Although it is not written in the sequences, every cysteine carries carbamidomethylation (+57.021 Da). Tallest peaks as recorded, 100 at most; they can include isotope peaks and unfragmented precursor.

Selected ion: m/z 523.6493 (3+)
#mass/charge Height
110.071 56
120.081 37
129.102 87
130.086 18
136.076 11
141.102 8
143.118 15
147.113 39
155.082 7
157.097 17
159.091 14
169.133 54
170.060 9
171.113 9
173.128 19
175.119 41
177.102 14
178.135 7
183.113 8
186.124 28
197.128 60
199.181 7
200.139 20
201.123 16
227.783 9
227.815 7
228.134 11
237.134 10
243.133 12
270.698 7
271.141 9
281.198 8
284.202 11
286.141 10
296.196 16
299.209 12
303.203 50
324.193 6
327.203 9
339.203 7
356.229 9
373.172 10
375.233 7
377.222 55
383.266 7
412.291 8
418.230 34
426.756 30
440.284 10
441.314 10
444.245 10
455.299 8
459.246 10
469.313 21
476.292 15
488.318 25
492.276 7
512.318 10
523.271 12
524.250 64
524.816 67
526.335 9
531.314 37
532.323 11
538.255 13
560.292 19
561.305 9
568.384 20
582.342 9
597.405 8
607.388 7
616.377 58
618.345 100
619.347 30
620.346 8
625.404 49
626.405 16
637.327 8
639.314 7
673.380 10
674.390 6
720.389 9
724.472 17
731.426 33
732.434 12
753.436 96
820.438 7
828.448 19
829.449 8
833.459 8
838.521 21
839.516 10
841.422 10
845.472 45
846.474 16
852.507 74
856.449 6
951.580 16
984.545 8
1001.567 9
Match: GKLGLVGVNLSLDGVK
Conf.: confident
Other possibilities: none found
Explained intensity: 41% | Bond coverage: 13 of 15 | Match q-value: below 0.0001 | Protein: ATP-citrate synthase (Acly, Q91V92) | Position in protein: 67-82 | Neutral mass: 1567.926 Da | Stretches of unproven order: G1-K2, G14-V15
Peaks accounted for: 618.345 -> y6; 129.102 -> y1-18; 303.203 -> y3; 625.404 -> b7; 845.472 -> y8; 147.113 -> y1; 531.314 -> y5; 418.230 -> y4; 731.426 -> y7; 619.347 -> y6 iso1; 186.124 -> b2; 838.521 -> b9; 469.313 -> b5; 568.384 -> b6; 828.448 -> y8-17; 130.086 -> y1-17; 724.472 -> b8; 626.405 -> b7 iso1; 846.474 -> y8 iso1; 299.209 -> b3; 732.434 -> y7 iso1; 286.141 -> LDG internal; 373.172 -> SLDG internal; 271.141 -> GVN internal; 356.229 -> b4; 327.203 -> VNL internal; 1001.567 -> y10; 412.291 -> KLGL internal; 829.449 -> y8-17 iso1; 141.102 -> b3-18^2; 597.405 -> a7; 984.545 -> y10-17; 620.346 -> y6 iso2; 281.198 -> b3-18; 383.266 -> LGLV internal; 607.388 -> b7-18; 492.276 -> y10-18^2; 339.203 -> b4-17

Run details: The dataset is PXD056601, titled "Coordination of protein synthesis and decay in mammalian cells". The biological material was derived from Mus musculus. The digesting enzyme was trypsin. Acquisition: HCD on Orbitrap Exploris 480.